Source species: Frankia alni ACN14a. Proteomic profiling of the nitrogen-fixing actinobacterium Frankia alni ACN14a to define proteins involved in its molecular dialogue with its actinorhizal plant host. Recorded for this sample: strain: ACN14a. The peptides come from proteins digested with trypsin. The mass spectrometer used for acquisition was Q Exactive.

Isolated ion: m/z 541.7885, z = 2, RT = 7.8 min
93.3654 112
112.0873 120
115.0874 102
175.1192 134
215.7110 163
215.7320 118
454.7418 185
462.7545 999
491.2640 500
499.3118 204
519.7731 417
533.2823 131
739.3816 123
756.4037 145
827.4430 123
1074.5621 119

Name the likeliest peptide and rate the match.
1) TGPAGAEARPR, 99%

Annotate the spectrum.
| m/z | ion |
|---|---|
| 462.7545 | y9(2+) |
| 491.2640 | y10(2+) |
| 499.3118 | y4 |
| 454.7418 | b10(2+) |
| 756.4037 | y7 |
| 175.1192 | y1 |
| 533.2823 | prec-17(2+) |
| 739.3816 | y7-17 |
| 827.4430 | y8 |
| 112.0873 | imm. R-17 |